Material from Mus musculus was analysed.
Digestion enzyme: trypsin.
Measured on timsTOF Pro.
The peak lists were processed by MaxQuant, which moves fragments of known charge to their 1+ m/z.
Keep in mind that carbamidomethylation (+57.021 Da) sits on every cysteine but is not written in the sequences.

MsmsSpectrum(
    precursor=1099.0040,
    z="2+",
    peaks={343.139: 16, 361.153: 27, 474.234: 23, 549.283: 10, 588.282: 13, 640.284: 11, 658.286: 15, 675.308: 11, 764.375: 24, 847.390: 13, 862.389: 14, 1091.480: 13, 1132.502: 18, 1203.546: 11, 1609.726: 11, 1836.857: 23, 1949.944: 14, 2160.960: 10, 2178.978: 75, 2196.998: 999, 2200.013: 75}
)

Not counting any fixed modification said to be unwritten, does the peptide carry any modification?
None.

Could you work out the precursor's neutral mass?
The calculation (m/z − 1.00728) × 2 returns 2195.993 Da.

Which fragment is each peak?
549.283 = y5, 764.375 = y7, 1132.502 = y10, 1203.546 = y11, 1609.726 = y15, 862.389 = y16^2, 1836.857 = y17, 1949.944 = y18, 361.153 = b3, 474.234 = b4, 588.282 = b5, 675.308 = b6, 847.390 = b8, 343.139 = b3-18, 658.286 = b6-17, 2196.998 = p

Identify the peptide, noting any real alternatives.
CSIINSATFAACHSQVDSTK (99%)